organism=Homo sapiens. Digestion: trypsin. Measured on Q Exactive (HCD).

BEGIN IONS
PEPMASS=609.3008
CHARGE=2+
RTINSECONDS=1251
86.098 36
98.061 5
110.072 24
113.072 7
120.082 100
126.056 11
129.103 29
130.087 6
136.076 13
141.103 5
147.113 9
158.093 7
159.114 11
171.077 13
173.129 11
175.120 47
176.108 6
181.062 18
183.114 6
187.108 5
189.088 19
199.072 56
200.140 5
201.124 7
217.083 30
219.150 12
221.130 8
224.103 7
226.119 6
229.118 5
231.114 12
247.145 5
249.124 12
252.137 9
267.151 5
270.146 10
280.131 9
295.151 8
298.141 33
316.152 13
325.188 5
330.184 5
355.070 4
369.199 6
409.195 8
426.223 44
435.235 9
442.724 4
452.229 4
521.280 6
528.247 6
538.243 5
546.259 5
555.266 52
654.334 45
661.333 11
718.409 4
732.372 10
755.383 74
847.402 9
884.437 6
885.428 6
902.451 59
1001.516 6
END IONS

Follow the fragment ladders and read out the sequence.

With a charge of 2+, the precursor at m/z 609.3008 amounts to 1216.587 Da as a neutral molecule.

y fragments, read from the C-terminus, starting with one water and one proton (19.018):
y1 175.120: +156.102 = R
y3 369.199: +194.079 = perhaps G + H (order unknown)
y4 426.223: +57.024 = G
y5 555.266: +129.043 = E
y6 654.334: +99.068 = V
y7 755.383: +101.049 = T
y8 902.451: +147.068 = F
y9 1001.516: +99.065 = V
Delta (MH+ - last y): 216.08 = perhaps C + L/I, or D + T, or E + S (order unknown)

b ions, from the N-terminus, starting at a proton (1.007):
b2 217.083: +216.076 = perhaps C + L/I, or D + T, or E + S (order unknown)
b3 316.152: +99.069 = V

That gives [216.076]VFTVEG[194.079]R; these steps do not settle the rest.

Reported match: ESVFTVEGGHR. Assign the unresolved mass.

ES weighs 216.075, for the gap of 216.076.
GH weighs 194.080, for the gap of 194.079.
The whole peptide comes to 1216.584 Da, against 1216.587 measured.

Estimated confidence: 99%
Labelled peaks: 120.082 F immonium | 755.383 y7 | 902.451 y8 | 199.072 b2-H2O | 555.266 y5 | 175.120 y1 | 654.334 y6 | 426.223 y4 | 298.141 b3-H2O | 217.083 b2 | 110.072 H immonium | 189.088 a2 | 316.152 b3 | 219.150 int. VF-CO | 249.124 int. FT | 231.114 int. FT-H2O | 173.129 int. TV-CO | 159.114 int. SV-CO | 221.130 int. FT-CO | 409.195 y4-NH3 | 295.151 y2-NH3 | 158.093 y1-NH3 | 201.124 int. TV | 183.114 int. TV-H2O | 369.199 y3 | 884.437 y8-H2O | 1001.516 y9 | 885.428 y8-NH3 | 546.259 b5-H2O | 538.243 y5-NH3 | 187.108 int. SV | 247.145 int. VF | 229.118 int. VE | 442.724 y8-H2O++